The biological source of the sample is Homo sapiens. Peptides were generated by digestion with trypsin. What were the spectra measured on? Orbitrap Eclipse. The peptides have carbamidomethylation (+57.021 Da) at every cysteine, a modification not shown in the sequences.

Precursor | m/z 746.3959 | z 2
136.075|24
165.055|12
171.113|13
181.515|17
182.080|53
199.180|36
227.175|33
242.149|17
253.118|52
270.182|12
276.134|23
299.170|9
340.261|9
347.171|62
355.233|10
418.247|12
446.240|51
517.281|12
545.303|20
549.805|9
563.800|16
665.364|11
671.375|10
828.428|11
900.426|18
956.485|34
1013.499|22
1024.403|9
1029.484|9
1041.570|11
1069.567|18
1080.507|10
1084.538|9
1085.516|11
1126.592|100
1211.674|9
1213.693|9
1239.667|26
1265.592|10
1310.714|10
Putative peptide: LLAETHYQLGLAY (secure, 99%)
Chemical formula: C70H106N16O20
Precursor mass error: +0.2 ppm
Matched intensity: 58%
Species: Homo sapiens
Precursor neutral mass: 1490.777 Da
Specificity: one end was not made by the enzyme
Order not fixed by the main ion series: A3-H6
Peak labels: immonium Y 136.075 | internal-LG 171.113 | y1 182.080 | a2 199.180 | b2 227.175 | internal-QL 242.149 | y2 253.118 | internal-QLG 299.170 | internal-LGLA 355.233 | b10++ 563.800 | b6 665.364 | b7 828.428 | b8 956.485 | a9 1041.570 | b9 1069.567 | b10 1126.592 | a11 1211.674 | b11 1239.667 | b12 1310.714